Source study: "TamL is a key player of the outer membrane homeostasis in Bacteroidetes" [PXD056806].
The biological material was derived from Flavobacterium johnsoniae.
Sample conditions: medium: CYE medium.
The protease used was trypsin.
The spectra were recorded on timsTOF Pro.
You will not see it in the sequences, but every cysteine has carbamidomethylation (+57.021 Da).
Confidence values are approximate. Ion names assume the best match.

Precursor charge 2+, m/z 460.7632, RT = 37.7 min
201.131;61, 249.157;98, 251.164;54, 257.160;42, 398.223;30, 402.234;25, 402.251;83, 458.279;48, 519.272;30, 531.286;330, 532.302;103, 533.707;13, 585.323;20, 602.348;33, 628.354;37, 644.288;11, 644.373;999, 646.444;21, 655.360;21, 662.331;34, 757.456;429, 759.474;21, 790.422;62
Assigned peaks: 249.157 a2, 257.160 y2-NH3, 402.251 y3, 519.272 b4, 531.286 y4, 644.373 y5, 757.456 y6
First choice: YLIEQVR
ID confidence: secure
Calculated monoisotopic mass: 919.5127 Da
Precursor mass error: -0.9 ppm
Share of listed intensity explained: 77%
Cleavages seen: 4 of 6
From protein: Probable malate:quinone oxidoreductase (mqo, A5FGX2)
Protein positions: 363-369
Protein's organism: Flavobacterium johnsoniae
Observed mass: 919.512 Da
Order taken from the database: Q5-R7